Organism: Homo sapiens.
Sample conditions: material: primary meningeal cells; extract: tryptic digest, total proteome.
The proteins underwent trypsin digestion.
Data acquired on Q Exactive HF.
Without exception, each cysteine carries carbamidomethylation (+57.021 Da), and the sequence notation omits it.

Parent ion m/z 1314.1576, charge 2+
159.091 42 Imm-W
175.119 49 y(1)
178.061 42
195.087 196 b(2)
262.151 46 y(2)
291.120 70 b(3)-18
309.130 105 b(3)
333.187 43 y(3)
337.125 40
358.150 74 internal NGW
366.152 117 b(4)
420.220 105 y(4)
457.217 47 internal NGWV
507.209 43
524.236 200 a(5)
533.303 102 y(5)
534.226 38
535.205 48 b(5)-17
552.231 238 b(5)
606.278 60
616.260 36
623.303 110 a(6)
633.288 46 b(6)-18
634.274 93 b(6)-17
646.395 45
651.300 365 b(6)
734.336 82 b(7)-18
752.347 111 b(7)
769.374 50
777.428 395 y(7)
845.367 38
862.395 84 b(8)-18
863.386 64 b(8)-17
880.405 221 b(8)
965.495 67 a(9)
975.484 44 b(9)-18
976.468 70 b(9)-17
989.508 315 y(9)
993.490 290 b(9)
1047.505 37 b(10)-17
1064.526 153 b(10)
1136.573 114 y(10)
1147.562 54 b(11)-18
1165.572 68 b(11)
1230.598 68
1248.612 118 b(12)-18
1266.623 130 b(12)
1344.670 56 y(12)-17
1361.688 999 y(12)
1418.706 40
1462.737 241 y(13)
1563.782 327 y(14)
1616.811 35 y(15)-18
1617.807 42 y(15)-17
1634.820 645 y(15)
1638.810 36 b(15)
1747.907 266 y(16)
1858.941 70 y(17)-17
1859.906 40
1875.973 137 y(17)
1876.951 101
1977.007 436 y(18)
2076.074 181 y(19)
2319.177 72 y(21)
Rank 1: GHNGWVTQIATTPQFPDMILSASR (high, 99%)
PTMs: none
Cleavages seen: 19 of 23
Organism: Homo sapiens
Neutral mass: 2626.301 Da
Residues whose order the peaks leave open: G1-H2, P13-Q14, P16-D17, M18-I19